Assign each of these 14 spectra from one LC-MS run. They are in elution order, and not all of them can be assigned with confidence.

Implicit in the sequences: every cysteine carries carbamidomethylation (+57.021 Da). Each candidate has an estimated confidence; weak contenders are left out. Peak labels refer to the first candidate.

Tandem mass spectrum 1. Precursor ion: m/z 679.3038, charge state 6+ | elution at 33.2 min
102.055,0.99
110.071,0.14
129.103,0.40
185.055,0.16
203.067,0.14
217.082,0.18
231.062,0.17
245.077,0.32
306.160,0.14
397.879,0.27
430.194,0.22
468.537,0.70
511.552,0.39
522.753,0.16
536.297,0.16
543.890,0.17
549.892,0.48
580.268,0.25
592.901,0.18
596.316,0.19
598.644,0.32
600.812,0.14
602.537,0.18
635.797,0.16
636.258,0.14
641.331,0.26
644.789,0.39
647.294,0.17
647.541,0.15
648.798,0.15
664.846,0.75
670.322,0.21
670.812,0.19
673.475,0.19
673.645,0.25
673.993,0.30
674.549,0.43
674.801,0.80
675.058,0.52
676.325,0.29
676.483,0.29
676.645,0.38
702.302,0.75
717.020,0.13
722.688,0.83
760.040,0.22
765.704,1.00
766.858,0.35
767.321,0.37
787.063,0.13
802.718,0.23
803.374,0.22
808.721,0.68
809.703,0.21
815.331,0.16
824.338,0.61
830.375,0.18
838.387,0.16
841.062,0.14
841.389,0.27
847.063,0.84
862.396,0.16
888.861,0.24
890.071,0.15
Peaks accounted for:
  765.704 y19^3
  102.055 Imm-E
  847.063 y21^3
  722.688 y18^3
  702.302 b12^2
  664.846 y11^2
  468.537 b12^3
  808.721 y20^3
  824.338 b14^2
  549.892 b14^3
  644.789 b11^2
  511.552 b13^3
  245.077 int. ED
  598.644 y15^3
  397.879 y10^3
  641.331 y16^3
  580.268 b10^2
  888.861 b15^2
  430.194 b11^3
  596.316 y10^2
  217.082 int. ED-CO
  231.062 int. DD
  815.331 b14-H2O^2
  522.753 b9^2
  890.071 y22^3
  110.071 Imm-H
  203.067 int. DD-CO
Potential peptides:
1. RPSHGKHEDDEDEDEEEDQPRPDHPPQRPSRPEQ, probability 0.90
PTMs: none | Specificity: one end was not made by the enzyme

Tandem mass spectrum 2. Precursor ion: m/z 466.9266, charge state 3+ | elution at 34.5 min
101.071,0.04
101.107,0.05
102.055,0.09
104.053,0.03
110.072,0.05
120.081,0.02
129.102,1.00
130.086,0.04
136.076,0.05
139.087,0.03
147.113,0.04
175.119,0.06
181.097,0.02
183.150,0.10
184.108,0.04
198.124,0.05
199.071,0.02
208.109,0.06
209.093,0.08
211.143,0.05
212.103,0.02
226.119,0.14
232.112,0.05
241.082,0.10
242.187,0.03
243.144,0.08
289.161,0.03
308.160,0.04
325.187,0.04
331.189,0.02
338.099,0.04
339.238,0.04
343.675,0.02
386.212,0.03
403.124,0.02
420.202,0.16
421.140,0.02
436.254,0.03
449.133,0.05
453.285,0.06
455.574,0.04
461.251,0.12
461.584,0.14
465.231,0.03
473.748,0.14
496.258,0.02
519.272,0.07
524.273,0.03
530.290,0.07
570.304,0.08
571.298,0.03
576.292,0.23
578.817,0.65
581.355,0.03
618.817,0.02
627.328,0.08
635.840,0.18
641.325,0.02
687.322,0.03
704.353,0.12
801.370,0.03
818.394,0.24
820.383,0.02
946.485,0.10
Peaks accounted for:
  129.102 y1-H2O
  578.817 y10^2
  818.394 y7
  635.840 y11^2
  473.748 y8^2
  226.119 b2-NH3
  461.584 precursor-NH3^3 iso1
  461.251 precursor-NH3^3
  704.353 y6
  946.485 y8
  570.304 b10^2
  243.144 b2
  627.328 y11-NH3^2
  530.290 y9^2
  453.285 b4
  211.143 int. PL
  101.107 a1
  339.238 int. PLK
  130.086 y1-NH3
  147.113 y1
  184.108 int. NP-CO
  386.212 y10^3
  801.370 y7-NH3
  436.254 b4-NH3
  687.322 y6-NH3
  465.231 y8-NH3^2
  104.053 Imm-M
  212.103 int. NP
  343.675 y6-H2O^2
Potential peptides:
1. KNPLKNLN(-nh3)SM(ox)LK, probability 0.35

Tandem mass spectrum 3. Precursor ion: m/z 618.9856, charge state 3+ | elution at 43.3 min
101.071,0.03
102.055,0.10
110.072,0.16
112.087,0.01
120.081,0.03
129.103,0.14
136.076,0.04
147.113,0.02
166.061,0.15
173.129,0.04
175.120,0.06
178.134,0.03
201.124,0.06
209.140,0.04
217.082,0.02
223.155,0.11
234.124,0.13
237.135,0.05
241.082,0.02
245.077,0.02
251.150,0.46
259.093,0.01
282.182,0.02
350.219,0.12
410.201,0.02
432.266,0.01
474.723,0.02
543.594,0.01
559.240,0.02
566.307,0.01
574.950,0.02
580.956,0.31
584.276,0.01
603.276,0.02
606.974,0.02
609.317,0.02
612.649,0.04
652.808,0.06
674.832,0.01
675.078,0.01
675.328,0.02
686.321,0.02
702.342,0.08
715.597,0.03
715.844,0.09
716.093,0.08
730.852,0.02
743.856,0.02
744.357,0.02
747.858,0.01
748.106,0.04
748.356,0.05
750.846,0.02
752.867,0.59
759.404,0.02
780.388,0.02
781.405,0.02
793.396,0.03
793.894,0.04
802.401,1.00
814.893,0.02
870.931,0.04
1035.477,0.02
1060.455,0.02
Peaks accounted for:
  802.401 y13^2
  752.867 y12^2
  251.150 b2
  580.956 y14^3
  110.072 Imm-H
  350.219 b3
  223.155 a2
  102.055 Imm-E
  702.342 y11^2
  652.808 y10^2
  175.120 y1
  201.124 int. VT
  237.135 int. HV
  209.140 int. HV-CO
  612.649 precursor-H2O^3
  173.129 int. VT-CO
  793.894 y13-NH3^2
  870.931 y14^2
  793.396 y13-H2O^2
  101.071 Imm-Q
  744.357 y12-NH3^2
  603.276 y9^2
  410.201 y6^2
  474.723 y7^2
  241.082 int. EE-H2O
  743.856 y12-H2O^2
  1060.455 y8-NH3
  432.266 y3
  112.087 Imm-R-NH3
  259.093 int. EE
Potential peptides:
1. LHVTVVQEEEEETRR picked at isotope +1, probability 0.99
PTMs: none

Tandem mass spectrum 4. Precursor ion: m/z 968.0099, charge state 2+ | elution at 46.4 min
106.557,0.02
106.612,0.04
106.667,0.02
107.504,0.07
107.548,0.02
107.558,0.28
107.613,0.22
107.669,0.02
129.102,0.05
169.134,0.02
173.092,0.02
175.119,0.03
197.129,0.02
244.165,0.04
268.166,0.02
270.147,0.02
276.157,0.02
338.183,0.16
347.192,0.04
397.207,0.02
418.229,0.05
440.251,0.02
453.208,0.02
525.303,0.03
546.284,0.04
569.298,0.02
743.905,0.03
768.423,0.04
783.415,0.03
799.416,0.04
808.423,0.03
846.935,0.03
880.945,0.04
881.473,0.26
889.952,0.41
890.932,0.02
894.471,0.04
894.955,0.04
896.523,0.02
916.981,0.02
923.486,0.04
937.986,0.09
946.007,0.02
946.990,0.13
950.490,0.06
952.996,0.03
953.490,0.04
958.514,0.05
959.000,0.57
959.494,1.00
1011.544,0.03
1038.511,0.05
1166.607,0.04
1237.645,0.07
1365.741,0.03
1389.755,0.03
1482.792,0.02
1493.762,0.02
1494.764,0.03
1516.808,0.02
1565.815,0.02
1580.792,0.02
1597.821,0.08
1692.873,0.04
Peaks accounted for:
  959.494 precursor-NH3^2 iso1
  959.000 precursor-NH3^2
  881.473 y16^2
  1237.645 y11
  129.102 y1-H2O
  418.229 y4
  1038.511 y9
  958.514 precursor-H2O^2
  894.471 b17^2
  1166.607 y10
  347.192 y3
  923.486 y8
  546.284 y5
  768.423 b8
  1365.741 y12
  525.303 int. PVAEK
  1494.764 y13
  783.415 y14^2
  1011.544 b10
  397.207 int. PVAE
  569.298 b6
  268.166 int. APV
  1565.815 y14
  270.147 b3
  916.981 y17^2
  173.092 b2
  440.251 b5
  896.523 b9
  276.157 y2
  1516.808 b14
Potential peptides:
1. TAPVAEKAKDYTLQAAEK picked at isotope +1, probability 0.90
PTMs: none

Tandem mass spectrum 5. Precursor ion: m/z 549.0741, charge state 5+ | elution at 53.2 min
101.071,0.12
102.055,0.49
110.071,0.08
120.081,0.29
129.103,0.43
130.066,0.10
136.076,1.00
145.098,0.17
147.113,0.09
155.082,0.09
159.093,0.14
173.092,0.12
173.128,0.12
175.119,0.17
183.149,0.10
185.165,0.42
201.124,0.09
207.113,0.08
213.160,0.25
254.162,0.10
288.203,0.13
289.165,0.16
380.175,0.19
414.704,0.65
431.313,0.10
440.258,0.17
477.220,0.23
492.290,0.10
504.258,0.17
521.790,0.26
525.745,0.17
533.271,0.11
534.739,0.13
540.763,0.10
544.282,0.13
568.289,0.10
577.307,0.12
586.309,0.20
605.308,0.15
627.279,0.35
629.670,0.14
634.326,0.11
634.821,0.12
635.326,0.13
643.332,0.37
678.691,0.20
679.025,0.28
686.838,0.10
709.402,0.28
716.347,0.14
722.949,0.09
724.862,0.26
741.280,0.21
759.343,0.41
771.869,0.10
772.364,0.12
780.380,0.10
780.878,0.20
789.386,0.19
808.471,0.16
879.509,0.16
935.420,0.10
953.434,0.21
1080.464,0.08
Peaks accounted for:
  136.076 Imm-Y
  102.055 Imm-E
  185.165 a2
  643.332 y10^2
  709.402 y5
  724.862 y11^2
  521.790 y8^2
  213.160 b2
  477.220 b9^2
  953.434 b9
  780.878 y12-NH3^2
  586.309 y9^2
  789.386 y12^2
  175.119 y1
  525.745 b10^2
  440.258 y7^2
  879.509 y7
  808.471 y6
  605.308 b6-H2O
  716.347 y11-NH3^2
  635.326 y10-NH3^2 iso1
  634.821 y10-NH3^2
  101.071 Imm-Q
  577.307 y9-H2O^2
  634.326 y10-H2O^2
  935.420 b9-H2O
  431.313 y3
  780.380 y12-H2O^2
  110.071 Imm-H
Potential peptides:
1. LVASDHQDSPLEYNEYAVYDKKR picked at isotope +1, probability 0.99
PTMs: none

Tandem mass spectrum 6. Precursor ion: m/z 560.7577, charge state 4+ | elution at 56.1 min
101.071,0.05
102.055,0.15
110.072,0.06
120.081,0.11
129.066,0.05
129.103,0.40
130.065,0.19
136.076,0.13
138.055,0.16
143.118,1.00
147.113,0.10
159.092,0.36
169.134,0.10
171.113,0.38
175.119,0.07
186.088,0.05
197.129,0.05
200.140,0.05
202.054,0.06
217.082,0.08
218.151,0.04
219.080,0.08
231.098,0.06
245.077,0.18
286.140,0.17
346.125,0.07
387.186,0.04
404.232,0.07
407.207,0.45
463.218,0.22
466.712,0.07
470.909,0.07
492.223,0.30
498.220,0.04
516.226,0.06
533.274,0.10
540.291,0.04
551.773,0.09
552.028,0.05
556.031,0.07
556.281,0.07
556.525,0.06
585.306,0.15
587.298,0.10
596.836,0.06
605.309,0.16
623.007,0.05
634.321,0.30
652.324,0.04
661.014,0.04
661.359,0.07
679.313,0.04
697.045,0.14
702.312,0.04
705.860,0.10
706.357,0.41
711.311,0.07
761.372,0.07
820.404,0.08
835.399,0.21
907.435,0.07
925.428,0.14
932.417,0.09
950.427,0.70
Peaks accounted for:
  129.103 y1-H2O
  159.092 Imm-W
  634.321 y5
  102.055 Imm-E
  533.274 y4
  147.113 y1
  932.417 b9
  820.404 y6
  404.232 y3
  466.712 b9^2
  907.435 y7
  200.140 y2-H2O
  101.071 Imm-Q
  218.151 y2
Potential peptides:
1. AMETGKEGQEAAESWTEWAK picked at isotope +1, probability 0.90
PTMs: none

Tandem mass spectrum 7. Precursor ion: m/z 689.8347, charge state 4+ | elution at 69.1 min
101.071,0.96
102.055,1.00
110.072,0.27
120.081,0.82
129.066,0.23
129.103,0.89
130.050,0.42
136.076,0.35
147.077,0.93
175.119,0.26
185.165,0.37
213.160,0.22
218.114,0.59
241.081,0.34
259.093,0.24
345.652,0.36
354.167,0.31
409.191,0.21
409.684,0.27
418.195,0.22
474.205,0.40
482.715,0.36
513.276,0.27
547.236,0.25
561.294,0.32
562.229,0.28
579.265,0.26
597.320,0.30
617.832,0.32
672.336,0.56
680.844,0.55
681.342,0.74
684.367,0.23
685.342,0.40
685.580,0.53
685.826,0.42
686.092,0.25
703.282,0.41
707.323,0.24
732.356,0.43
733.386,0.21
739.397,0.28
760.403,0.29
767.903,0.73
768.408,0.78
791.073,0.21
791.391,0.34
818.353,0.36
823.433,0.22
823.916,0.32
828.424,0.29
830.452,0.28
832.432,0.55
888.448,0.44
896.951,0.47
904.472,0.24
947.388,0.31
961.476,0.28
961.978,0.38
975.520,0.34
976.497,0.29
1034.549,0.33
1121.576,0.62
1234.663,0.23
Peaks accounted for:
  102.055 Imm-E
  101.071 a1
  147.077 y1
  120.081 Imm-F
  768.408 y15^2 iso1
  767.903 y15^2
  1121.576 y10
  218.114 y2
  832.432 y16^2
  685.580 precursor-NH3^4
  896.951 y17^2
  888.448 y17-NH3^2
  130.050 y1-NH3
  685.826 precursor-NH3^4 iso1
  703.282 b13-H2O^2
  474.205 b8-NH3^2
  685.342 precursor-H2O^4
  961.978 y18^2 iso1
  185.165 int. VL-CO
  345.652 b6-NH3^2
  818.353 b7-NH3
  482.715 b8^2
  241.081 int. EE-H2O
  1034.549 y9
  617.832 y11^2
  823.916 y16-NH3^2
  561.294 y10^2
  947.388 b8-NH3
  354.167 b6^2
  830.452 y7
  961.476 y18^2
  562.229 b5-NH3
  739.397 y14^2
  110.072 Imm-H
  409.684 b7-NH3^2
  579.265 b5
  547.236 b9^2
  259.093 int. EE
  707.323 b6
  1234.663 y11
  129.066 y1-H2O
  418.195 b7^2
  213.160 int. VL
  823.433 y16-H2O^2
  409.191 b7-H2O^2
Potential peptides:
1. QGQHQQQEEEGGSVLSGFSKHFLAQ, probability 0.99
PTMs: none | Specificity: one end was not made by the enzyme

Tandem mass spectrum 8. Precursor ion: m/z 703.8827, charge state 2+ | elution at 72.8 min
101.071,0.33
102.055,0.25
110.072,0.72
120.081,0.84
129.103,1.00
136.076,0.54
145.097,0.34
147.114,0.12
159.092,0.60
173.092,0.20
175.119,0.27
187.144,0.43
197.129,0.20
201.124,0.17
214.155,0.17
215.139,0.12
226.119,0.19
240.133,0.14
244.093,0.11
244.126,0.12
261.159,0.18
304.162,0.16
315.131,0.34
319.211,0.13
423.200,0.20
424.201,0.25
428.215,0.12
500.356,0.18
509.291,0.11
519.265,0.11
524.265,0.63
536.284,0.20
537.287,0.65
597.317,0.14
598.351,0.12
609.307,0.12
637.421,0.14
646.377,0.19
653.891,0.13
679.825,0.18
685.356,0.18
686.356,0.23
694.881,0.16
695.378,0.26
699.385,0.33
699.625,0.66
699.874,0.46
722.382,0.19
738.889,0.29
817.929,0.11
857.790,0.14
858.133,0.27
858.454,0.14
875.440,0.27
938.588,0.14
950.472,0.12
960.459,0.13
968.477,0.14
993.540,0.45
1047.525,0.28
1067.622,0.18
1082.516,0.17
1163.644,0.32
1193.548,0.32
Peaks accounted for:
  136.076 Imm-Y
  993.540 y9
  1163.644 y11
  175.119 y1
  695.378 precursor-NH3^2
  646.377 y12^2
  226.119 b2-H2O
  722.382 y6
  694.881 precursor-H2O^2
  244.126 b2
  609.307 y5
Potential peptides:
1. DKGIGTIISSPYR, probability 0.75

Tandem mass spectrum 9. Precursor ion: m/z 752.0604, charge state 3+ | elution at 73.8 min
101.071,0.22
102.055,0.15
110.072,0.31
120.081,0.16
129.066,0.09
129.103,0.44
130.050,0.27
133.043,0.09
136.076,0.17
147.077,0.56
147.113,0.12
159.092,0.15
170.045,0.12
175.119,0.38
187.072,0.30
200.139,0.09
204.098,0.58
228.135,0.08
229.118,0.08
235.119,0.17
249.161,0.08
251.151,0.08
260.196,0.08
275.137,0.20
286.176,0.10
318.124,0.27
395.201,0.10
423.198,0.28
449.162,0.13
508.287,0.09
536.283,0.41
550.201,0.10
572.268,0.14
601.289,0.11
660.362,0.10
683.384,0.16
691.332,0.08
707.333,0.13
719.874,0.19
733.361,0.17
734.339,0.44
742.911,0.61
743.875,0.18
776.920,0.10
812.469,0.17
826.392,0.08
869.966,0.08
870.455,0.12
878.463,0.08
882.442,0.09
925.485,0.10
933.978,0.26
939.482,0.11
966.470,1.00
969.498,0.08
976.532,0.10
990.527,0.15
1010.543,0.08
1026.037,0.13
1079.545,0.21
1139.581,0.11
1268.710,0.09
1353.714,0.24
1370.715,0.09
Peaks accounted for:
  204.098 y2
  147.077 y1
  187.072 y2-NH3
  130.050 y1-NH3
  933.978 b18^2
  1353.714 b13
  101.071 Imm-Q
  275.137 y3
  990.527 b19^2
  102.055 Imm-E
  1026.037 b20^2
  1139.581 b11
  939.482 b9
  601.289 b5
  925.485 b18-NH3^2
  776.920 b15^2
  129.066 y1-H2O
  229.118 b2
  826.392 b8
  869.966 b17^2
  1010.543 b10
Potential peptides:
1. VEESRPGAIAETLKAADQIAGQ, probability 0.99
PTMs: none | Specificity: one end was not made by the enzyme

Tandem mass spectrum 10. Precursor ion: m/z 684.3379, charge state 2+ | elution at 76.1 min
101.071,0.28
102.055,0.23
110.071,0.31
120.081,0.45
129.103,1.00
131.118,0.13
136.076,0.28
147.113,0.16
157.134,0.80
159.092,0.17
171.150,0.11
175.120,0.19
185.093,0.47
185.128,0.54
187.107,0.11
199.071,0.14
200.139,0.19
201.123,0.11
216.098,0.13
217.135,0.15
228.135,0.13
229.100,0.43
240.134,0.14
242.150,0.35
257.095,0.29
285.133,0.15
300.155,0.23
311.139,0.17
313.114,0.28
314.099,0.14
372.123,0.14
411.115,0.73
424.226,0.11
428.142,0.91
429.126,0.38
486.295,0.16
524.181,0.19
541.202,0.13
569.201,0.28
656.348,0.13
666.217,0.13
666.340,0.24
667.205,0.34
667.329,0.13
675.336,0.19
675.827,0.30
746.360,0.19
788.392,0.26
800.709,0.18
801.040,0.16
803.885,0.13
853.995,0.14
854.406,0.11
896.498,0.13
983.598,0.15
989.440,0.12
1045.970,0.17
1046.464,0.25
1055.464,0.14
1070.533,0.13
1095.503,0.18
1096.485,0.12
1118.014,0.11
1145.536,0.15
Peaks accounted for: no ion series assigned
Potential peptides: not identified

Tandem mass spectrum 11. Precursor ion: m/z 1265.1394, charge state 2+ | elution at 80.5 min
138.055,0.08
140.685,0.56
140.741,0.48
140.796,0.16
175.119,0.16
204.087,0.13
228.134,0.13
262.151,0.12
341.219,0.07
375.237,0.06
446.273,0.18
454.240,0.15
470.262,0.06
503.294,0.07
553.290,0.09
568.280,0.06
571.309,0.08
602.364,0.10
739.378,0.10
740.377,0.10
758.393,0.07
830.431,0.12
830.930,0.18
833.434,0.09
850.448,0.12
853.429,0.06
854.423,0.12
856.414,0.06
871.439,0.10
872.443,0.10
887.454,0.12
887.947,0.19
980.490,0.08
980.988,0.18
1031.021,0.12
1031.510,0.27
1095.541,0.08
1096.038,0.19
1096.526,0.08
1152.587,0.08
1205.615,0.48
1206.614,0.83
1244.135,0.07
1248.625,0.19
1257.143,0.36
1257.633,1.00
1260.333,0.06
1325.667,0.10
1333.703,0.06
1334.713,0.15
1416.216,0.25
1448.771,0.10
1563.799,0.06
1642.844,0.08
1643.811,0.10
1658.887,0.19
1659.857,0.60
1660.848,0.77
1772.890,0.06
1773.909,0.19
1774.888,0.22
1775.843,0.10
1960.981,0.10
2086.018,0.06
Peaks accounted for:
  1205.615 y11
  446.273 y4
  175.119 y1
  228.134 b3
  262.151 y2
  872.443 b8 iso1
  871.439 b8
  739.378 b7-H2O
  602.364 y6
  833.434 y8
  571.309 b6
  341.219 b4
  853.429 b8-H2O
  1772.890 y16
  375.237 y3
  470.262 b5
  1333.703 y12
Potential peptides:
1. GGLIETWNPNNKPFQCAGVALSR, probability 0.99
PTMs: only the fixed ones | Specificity: one end was not made by the enzyme

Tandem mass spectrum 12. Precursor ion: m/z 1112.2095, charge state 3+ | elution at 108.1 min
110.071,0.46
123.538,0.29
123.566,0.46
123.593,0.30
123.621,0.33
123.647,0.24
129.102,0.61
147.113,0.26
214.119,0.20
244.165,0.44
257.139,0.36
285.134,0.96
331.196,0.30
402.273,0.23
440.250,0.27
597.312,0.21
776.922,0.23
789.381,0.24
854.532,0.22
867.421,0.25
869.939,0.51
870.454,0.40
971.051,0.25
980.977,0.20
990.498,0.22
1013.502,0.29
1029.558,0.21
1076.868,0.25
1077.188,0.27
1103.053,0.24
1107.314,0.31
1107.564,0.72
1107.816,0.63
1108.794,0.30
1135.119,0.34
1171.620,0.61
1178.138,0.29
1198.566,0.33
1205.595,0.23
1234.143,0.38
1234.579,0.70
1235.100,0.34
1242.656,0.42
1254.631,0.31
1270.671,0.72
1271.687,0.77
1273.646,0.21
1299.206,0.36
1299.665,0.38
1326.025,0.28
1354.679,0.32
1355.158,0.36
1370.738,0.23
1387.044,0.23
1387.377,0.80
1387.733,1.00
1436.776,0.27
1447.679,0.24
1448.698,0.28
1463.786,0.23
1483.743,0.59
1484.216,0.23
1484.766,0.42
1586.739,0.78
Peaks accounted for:
  1270.671 y12
  1171.620 y11
  129.102 y1-H2O
  1484.766 y14
  147.113 y1
  789.381 b7
  402.273 y4
  854.532 y8
Potential peptides:
1. TVDSCIITDEASQADGSVN(deam)VVDDSPLLEAAIK picked at isotope +1, probability 0.35
2. TVDSCIITDEASQADGSVNVVDDSPLLEAAIK picked at isotope +2, probability 0.20
A deamidated peptide is hard to tell from a heavier isotope of the unmodified one.

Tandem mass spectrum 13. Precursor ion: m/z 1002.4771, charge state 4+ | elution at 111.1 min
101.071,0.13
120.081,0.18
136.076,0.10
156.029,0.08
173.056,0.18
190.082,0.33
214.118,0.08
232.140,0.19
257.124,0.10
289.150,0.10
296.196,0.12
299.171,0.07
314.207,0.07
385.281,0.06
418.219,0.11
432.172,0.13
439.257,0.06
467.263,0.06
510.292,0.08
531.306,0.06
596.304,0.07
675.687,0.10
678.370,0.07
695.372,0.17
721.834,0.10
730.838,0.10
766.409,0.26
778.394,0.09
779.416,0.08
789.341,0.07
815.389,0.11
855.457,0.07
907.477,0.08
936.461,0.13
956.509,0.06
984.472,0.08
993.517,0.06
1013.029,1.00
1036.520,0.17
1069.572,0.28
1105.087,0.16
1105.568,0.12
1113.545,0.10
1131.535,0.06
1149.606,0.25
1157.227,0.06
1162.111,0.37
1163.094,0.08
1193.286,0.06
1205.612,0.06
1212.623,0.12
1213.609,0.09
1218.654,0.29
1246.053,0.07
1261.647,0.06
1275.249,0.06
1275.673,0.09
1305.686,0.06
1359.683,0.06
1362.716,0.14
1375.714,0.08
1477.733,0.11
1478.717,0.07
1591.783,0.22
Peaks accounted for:
  190.082 y2
  766.409 b8
  173.056 y2-NH3
  120.081 Imm-F
  695.372 b7
  101.071 a2
  1212.623 b12
  815.389 y9
  289.150 y3
  257.124 b3
  136.076 Imm-Y
  510.292 int. PIEVA
  596.304 b6
  439.257 int. PIEV
  1359.683 b13
  467.263 b5
Potential peptides:
1. AGQPIEVAPSYVFLACN(deam)QCSSYITGQVLHPN(deam)GGTVVNG, probability 0.40
2. AGQPIEVAPSYVFLACNQCSSYITGQVLHPN(deam)GGTVVNG picked at isotope +1, probability 0.15
3. AGQPIEVAPSYVFLACNQCSSYITGQ(deam)VLHPN(deam)GGTVVNG, probability 0.15
4. AGQPIEVAPSYVFLACNQ(deam)CSSYITGQVLHPN(deam)GGTVVNG, probability 0.10

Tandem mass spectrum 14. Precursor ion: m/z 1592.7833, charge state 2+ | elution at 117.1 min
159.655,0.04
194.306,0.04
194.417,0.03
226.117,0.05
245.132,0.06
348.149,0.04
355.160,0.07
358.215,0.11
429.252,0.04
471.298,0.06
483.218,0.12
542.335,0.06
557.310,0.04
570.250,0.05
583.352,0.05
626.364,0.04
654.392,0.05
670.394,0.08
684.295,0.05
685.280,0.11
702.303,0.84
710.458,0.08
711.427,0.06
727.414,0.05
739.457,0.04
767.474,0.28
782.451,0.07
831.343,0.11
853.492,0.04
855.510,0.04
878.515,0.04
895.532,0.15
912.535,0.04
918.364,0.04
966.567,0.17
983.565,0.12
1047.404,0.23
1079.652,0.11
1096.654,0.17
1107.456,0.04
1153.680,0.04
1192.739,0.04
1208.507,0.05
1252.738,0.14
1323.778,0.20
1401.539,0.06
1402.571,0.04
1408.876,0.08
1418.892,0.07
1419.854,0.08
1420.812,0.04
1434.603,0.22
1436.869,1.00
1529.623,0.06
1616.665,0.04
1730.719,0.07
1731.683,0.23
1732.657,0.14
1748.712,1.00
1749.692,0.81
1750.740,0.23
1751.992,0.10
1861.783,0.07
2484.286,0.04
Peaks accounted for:
  1436.869 b15
  1748.712 y15
  702.303 y6
  1731.683 y15-NH3
  1434.603 y12
  1323.778 b14
  1096.654 b11
  1252.738 b13
  983.565 b10
  483.218 int. PQEQ
  685.280 y6-NH3
  358.215 b3
  831.343 y7
  1419.854 b15-NH3
  1408.876 a15
  670.394 b6
  355.160 int. EPQ
  1861.783 y16
  542.335 b5
  471.298 b4
  245.132 b2
  1208.507 y10
  570.250 int. PQEQS
  226.117 int. PQ
  727.414 b7
  684.295 y6-H2O
  348.149 y3
  912.535 b9
  855.510 b8
  1153.680 b12
  1107.456 y9
Potential peptides:
1. MIIIAQGKGALGVAIPGCPETFEEPQEQSN, probability 0.99
PTMs: only the fixed ones | Specificity: one end was not made by the enzyme

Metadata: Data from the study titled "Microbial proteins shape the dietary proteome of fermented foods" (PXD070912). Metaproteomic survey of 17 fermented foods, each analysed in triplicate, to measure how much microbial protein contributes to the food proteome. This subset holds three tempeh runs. The sample: material: tempeh; extract: SDS lysate, S-Trap tryptic peptides. Proteolytic enzyme: trypsin. Instrument and fragmentation method: Orbitrap Exploris 480, HCD.